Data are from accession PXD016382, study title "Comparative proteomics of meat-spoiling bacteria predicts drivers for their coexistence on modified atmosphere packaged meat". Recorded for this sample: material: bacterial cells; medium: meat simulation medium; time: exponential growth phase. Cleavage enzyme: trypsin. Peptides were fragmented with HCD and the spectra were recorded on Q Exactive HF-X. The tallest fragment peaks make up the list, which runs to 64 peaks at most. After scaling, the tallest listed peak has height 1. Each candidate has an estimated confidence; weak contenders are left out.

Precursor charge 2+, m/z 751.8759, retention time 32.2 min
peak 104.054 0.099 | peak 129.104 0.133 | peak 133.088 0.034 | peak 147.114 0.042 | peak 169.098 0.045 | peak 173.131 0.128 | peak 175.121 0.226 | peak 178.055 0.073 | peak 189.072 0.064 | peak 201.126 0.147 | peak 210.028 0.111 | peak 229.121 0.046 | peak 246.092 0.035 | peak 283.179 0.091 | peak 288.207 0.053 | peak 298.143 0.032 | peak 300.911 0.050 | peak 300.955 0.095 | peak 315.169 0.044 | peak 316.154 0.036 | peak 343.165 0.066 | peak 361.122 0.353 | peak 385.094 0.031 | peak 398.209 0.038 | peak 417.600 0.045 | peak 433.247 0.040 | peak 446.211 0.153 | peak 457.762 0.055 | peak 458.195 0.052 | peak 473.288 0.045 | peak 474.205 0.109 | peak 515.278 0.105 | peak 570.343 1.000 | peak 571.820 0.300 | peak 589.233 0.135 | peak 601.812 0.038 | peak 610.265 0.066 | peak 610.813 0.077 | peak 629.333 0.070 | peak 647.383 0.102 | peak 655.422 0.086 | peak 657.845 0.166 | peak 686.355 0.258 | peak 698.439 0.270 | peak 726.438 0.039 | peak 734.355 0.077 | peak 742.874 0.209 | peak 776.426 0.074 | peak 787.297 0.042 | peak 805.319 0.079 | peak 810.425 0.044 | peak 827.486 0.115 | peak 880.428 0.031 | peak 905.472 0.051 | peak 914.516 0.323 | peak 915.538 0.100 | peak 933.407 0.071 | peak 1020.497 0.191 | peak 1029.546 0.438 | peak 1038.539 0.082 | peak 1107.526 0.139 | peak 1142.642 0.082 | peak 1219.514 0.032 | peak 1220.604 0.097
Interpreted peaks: 175.121 = y1, 288.207 = y2, 473.288 = y4, 570.343 = y5, 698.439 = y6, 827.486 = y7, 914.516 = y8, 457.762 = y8++, 1029.546 = y9, 515.278 = y9++, 1142.642 = y10, 571.820 = y10++, 629.333 = y11++, 657.845 = y12++, 686.355 = y13++, 189.072 = b2, 246.092 = b3, 361.122 = b4, 474.205 = b5, 589.233 = b6, 805.319 = b8, 933.407 = b9, 787.297 = b8-H2O, 446.211 = a5, 742.874 = precursor-H2O++, 201.126 = DI-CO internal, 229.121 = DI internal, 283.179 = KPG internal, 298.143 = IDS-H2O internal, 316.154 = IDS internal, 343.165 = GGDI internal, 104.054 = immonium M
Candidate peptides:
  MGGDIDSEKPGQIR [very strong]
Formula: C61H103N19O23S | Calculated monoisotopic mass: 1501.7195 Da | Mass error: +11.8 ppm | Share of listed intensity explained: 70% | Cleavages seen: 12 of 13 | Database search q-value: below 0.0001 | Source protein: UDP-N-acetylglucosamine 1-carboxyvinyltransferase (murA, A0AB35FXE7) | Location: 343-356 | Observed mass: 1501.737 Da | Residues the ladder does not order: G11-Q12